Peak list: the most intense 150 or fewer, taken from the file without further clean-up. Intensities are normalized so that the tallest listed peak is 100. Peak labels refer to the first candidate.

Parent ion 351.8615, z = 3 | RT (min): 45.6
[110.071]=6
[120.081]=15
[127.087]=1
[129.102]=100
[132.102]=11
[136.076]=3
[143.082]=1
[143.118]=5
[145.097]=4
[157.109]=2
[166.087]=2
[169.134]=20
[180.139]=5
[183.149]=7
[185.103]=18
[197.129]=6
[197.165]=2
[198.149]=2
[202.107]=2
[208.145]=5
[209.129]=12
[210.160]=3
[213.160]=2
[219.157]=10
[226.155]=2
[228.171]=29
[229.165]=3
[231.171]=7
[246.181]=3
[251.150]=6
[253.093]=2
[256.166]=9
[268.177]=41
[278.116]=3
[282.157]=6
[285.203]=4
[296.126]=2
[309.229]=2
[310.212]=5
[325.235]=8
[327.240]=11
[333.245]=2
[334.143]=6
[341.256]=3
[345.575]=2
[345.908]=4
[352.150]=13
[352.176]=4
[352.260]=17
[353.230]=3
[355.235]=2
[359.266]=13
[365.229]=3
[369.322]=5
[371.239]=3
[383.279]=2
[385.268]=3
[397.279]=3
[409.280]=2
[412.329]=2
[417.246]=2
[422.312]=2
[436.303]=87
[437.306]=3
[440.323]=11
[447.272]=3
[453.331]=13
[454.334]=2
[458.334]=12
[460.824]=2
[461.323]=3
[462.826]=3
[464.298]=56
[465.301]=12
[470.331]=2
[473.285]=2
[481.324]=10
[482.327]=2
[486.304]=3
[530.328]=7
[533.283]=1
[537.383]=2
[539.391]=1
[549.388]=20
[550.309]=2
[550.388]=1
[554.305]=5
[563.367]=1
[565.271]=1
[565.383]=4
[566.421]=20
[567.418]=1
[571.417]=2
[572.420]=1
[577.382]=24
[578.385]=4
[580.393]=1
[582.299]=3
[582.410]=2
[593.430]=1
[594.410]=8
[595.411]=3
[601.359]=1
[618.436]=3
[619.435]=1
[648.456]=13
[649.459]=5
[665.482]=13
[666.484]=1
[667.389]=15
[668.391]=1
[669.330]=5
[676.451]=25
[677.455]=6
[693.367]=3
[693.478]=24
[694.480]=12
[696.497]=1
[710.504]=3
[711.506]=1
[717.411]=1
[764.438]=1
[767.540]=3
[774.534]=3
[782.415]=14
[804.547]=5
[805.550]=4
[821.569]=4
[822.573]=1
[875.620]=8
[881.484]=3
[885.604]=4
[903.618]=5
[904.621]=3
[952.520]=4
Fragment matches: y5 667.389 | y6 782.415 | y3²⁺ 209.129 | y1 132.102 | y4 530.328 | imm. H 110.071 | a2 145.097 | y8 952.520 | y7 881.484 | y3 417.246 | y5+i 668.391
Best candidate: TAVDHIREI [high]
Mods: none
Monoisotopic mass: 1052.5615 Da
Precursor mass error: +1.1 ppm
Share of listed intensity explained: 8%
Backbone bonds with an ion: 7 of 8
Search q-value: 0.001
Residues whose order the peaks leave open: R7-E8
Apparently also in the isolation window: KRPVIVKVL (3+), giving y2 231.171 | b2 285.203 | y3 359.266 | y4 458.334 | b4 481.324 | y5 571.417 | b5 594.410 | b6 693.478 | y7 767.540 | b7 821.569

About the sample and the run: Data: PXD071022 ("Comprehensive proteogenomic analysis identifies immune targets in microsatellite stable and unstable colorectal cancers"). Taxon: Homo sapiens. Experimental condition: material: primary tumor tissue (colon); clinical group: colorectal adenocarcinoma; extract: HLA class I peptides (W6/32 immunoprecipitation). No enzymatic digestion preceded the measurement of these peptides. The instrument was Orbitrap Ascend.